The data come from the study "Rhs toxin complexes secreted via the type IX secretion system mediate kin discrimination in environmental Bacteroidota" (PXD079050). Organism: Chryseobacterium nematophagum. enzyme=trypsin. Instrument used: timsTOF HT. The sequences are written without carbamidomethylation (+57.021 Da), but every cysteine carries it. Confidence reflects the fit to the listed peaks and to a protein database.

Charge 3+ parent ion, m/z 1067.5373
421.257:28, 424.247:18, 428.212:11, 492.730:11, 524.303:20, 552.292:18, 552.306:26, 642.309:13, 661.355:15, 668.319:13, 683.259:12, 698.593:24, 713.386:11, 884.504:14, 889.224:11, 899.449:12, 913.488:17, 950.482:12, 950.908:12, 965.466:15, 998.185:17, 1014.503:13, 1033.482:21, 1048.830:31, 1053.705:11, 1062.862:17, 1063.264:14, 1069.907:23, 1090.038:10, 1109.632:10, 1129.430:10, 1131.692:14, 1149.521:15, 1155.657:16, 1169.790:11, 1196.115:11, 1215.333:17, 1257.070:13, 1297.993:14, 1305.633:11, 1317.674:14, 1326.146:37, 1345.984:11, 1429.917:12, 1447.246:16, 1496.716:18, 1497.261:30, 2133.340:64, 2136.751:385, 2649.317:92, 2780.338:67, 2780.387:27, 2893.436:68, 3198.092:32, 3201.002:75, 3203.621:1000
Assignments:
ion	m/z
y16^2	899.449
y23	2649.317
y24 +M	2780.338
y25 +I	2893.436
y25^2	1447.246
b4	421.257
b5 +M	552.292
a5	524.303
Top hit: AHVIMPYHILLDTYREEEQGGTQIGTTK [toss-up, 60%]